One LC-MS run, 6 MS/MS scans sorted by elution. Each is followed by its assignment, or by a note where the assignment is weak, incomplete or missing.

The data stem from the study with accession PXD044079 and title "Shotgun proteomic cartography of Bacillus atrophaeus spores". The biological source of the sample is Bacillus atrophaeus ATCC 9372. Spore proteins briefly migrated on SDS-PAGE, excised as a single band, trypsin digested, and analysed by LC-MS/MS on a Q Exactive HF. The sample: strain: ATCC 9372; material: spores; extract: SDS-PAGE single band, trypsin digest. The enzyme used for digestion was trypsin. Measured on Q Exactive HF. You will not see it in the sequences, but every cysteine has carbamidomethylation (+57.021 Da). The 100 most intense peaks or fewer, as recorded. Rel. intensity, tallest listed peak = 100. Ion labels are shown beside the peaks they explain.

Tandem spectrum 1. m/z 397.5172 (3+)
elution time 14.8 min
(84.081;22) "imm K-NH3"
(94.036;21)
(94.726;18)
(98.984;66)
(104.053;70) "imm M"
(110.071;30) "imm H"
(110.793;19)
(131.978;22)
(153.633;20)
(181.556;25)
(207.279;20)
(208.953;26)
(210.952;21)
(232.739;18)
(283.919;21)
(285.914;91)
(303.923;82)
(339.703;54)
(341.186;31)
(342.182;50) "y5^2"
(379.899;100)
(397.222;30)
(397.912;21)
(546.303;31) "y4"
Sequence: MNFDHKENR (probable, 90%)
Theoretical neutral mass: 1189.5298 Da
Bond coverage: 2 of 8

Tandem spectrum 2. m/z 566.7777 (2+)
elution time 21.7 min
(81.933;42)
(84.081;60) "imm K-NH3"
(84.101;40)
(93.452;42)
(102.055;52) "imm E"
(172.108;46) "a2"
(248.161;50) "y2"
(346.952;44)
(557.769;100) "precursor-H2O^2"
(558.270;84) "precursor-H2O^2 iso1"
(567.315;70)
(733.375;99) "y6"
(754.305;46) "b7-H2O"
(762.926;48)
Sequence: QAAENEEITK (uncertain, 60%); or something unlisted (uncertain, 40%)

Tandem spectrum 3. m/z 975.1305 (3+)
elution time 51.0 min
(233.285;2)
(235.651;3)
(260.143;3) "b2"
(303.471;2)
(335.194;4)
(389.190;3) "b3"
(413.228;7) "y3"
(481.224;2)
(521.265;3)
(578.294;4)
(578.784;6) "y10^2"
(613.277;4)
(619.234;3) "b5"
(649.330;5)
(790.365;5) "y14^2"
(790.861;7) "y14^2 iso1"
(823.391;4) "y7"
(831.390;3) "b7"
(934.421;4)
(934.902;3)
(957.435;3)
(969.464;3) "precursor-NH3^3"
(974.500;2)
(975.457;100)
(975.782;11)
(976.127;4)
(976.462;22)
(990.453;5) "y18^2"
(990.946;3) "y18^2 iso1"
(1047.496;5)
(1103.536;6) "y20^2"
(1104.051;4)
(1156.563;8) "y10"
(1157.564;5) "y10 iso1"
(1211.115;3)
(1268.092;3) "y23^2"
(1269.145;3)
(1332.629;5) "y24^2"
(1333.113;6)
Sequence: MKEDDVLIITADHGNDPVHHGTDHTR (probable, 90%)
Theoretical neutral mass: 2922.3679 Da
Bond coverage: 10 of 25

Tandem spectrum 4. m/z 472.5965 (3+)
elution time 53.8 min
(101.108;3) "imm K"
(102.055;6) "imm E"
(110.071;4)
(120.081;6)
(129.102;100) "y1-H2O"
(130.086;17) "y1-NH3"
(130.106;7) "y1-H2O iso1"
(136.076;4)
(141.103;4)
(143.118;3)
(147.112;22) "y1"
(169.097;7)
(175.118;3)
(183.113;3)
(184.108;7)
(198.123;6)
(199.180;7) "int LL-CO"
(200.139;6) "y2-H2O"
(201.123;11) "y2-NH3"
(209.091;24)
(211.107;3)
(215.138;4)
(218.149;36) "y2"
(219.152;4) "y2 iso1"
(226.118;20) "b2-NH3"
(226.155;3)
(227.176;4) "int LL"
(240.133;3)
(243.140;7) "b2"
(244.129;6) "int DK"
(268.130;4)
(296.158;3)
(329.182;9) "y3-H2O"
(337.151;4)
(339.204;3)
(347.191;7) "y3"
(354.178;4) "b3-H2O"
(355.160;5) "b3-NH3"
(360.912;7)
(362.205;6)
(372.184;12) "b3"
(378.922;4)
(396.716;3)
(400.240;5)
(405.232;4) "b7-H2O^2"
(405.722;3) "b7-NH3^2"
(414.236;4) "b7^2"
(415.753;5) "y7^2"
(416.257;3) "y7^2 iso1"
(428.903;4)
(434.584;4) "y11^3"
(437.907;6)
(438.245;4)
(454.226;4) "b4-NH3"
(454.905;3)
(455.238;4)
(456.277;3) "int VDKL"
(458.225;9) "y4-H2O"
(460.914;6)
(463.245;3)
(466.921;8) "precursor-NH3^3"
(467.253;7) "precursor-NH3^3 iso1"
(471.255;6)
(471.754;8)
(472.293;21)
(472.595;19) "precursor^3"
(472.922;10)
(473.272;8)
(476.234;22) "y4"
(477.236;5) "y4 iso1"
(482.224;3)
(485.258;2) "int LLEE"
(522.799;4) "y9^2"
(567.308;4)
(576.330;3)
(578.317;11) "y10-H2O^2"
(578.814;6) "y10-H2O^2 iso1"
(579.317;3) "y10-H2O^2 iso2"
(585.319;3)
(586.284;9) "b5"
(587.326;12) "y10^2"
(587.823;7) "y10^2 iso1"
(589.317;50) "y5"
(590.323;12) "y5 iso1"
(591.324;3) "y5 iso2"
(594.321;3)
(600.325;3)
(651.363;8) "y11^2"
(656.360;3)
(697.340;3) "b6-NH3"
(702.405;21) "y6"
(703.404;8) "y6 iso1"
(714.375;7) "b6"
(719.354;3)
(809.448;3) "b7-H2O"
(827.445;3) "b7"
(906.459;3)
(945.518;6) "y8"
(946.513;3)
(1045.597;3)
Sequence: NKEVDKLLEEAK (secure, 99%)
Theoretical neutral mass: 1414.7668 Da
Bond coverage: 11 of 11

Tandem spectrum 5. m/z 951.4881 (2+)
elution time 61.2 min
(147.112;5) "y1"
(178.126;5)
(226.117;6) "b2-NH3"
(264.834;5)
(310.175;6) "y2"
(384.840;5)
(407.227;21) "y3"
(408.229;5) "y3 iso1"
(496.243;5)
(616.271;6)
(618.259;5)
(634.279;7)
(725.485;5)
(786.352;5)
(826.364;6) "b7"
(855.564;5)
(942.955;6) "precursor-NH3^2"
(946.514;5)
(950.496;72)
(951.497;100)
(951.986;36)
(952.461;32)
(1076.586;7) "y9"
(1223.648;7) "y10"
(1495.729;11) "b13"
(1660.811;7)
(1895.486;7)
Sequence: NKGESYFIEKEGLPYK (probable, 90%)
Theoretical neutral mass: 1900.9571 Da
Bond coverage: 5 of 15

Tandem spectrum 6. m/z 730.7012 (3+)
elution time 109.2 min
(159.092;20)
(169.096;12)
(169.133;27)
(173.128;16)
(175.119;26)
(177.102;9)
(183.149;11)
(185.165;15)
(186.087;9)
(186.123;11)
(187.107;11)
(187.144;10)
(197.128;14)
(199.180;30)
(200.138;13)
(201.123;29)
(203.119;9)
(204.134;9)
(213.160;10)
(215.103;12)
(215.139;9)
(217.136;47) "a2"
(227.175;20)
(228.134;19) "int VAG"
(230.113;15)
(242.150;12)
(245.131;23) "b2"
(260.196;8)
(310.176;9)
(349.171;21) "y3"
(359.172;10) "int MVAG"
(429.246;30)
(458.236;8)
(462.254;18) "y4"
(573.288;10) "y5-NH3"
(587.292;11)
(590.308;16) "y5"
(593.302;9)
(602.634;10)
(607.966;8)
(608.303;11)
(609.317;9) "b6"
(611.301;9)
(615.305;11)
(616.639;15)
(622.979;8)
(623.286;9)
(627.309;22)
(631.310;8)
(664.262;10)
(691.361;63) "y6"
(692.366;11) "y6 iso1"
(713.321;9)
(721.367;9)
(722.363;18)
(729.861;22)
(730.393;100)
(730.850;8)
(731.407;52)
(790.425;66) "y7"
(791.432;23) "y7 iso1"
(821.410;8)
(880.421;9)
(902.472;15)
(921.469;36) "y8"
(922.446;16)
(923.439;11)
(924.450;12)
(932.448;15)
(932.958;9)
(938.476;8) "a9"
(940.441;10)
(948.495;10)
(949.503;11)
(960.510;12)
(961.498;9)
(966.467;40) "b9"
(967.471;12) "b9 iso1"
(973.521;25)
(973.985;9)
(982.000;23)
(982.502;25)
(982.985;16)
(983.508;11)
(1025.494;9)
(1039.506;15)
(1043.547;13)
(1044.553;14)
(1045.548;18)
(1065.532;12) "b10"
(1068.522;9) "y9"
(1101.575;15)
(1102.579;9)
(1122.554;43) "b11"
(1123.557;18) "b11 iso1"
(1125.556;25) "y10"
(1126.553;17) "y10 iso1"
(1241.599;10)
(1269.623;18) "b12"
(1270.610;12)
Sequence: IMVAGHLDEVGFMVTQISDK (secure, 99%)
Theoretical neutral mass: 2189.0861 Da
Bond coverage: 11 of 19